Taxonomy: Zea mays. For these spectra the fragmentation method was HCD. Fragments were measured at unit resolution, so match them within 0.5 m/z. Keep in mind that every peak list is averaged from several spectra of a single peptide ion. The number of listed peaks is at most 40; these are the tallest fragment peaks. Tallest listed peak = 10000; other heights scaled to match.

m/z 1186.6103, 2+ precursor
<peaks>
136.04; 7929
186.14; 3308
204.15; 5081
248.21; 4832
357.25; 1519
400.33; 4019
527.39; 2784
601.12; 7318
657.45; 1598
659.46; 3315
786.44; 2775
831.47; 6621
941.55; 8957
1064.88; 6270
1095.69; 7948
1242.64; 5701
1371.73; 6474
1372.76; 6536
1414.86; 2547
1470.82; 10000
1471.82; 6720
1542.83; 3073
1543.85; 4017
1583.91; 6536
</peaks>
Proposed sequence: YLVANDLLVEFHQPVQEETK
Chance of being right: 0.90
Formula: C108H166N26O34; Calculated mass: 2371.2060 Da; Bonds covered: 8 of 19; Stretches of unproven order: Y1-L7, P14-E18, T19-K20
Peak annotations: 248.21 is y2, 1095.69 is y9, 1242.64 is y10, 1371.73 is y11, 1470.82 is y12, 1583.91 is y13, 1414.86 is b12, 1542.83 is b13, 941.55 is y8-NH3, 659.46 is b6-NH3, 1372.76 is y11 isotope, 1471.82 is y12 isotope